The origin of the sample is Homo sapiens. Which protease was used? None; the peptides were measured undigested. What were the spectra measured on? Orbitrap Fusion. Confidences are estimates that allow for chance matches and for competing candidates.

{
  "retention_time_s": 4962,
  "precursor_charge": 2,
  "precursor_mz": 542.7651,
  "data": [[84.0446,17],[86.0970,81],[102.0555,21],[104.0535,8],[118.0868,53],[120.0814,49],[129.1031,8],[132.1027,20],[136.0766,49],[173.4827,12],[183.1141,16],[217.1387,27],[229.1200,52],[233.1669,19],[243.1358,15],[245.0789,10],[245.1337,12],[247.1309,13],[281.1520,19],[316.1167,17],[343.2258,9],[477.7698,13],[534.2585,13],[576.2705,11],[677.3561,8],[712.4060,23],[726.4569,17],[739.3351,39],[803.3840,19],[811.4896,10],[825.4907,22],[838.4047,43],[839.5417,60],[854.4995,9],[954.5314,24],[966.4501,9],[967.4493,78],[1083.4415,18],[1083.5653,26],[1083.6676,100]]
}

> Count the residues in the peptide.
A total of 9 residues.

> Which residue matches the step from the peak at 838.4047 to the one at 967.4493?
The gap amounts to 129.0446; the matching residue is glutamate (E) at residue mass 129.0426.

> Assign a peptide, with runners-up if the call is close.
FIDEAYVEV, firm

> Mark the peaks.
84.0446 = Imm-E-H2O; 86.0970 = Imm-L/I; 102.0555 = Imm-E; 118.0868 = y1+; 120.0814 = Imm-F; 136.0766 = Imm-Y; 229.1200 = y2-H2O+; 233.1669 = a2+; 245.0789 = internal DE; 247.1309 = y2+; 316.1167 = internal DEA; 534.2585 = prec-NH3++; 576.2705 = b5+; 739.3351 = b6+; 838.4047 = b7+; 967.4493 = b8+

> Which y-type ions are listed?
y1 and y2.